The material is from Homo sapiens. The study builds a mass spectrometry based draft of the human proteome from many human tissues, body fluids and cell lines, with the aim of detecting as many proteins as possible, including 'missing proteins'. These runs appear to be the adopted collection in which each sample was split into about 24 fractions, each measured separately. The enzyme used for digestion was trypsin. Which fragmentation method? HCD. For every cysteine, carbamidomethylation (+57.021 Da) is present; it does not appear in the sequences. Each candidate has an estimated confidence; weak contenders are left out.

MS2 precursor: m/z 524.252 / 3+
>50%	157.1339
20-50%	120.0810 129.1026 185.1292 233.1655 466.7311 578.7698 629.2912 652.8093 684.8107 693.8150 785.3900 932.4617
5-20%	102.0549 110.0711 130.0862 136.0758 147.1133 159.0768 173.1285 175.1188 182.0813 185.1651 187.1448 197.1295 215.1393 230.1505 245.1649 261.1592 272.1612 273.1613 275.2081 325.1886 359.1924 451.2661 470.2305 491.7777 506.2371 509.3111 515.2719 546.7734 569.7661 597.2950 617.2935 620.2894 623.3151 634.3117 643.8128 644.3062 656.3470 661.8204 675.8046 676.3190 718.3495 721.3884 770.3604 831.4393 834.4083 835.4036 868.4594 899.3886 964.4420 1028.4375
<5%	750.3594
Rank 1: AIETKEEM[+15.9949]GDYIR
P(correct): 0.99
Modified residues: oxidation on M8
Chemical formula: C66H107N17O25S
Bond coverage: 10 of 12
Organism: Homo sapiens
Order not shown by the fragments: G9-D10, Y11-I12
Peak annotations: a2 at 157.1339, y11 2+ at 693.8150, y11-H2O 2+ at 684.8107, y10 2+ at 629.2912, b2 at 185.1292, y9 2+ at 578.7698, y5 at 623.3151, y1 at 175.1188, y8 at 1028.4375, y11-CH4SO 2+ at 661.8204, y8-CH4SO at 964.4420, y3 at 451.2661, y7 at 899.3886, immonium Y at 136.0758, y10-CH4SO 2+ at 597.2950, internal TK at 230.1505, y6 at 770.3604, y10-H2O 2+ at 620.2894, y9-CH4SO 2+ at 546.7734, internal ETK at 359.1924, y9-H2O 2+ at 569.7661, b5 2+ at 272.1612, immonium E at 102.0549, y12 2+ at 750.3594
Looks chimeric with: LFEM[+15.9949]AYKK [z=2] - y1 at 147.1133, b2 at 261.1592, y2 at 275.2081, y4 at 509.3111, y5 at 656.3470, y6 at 785.3900, y7 at 932.4617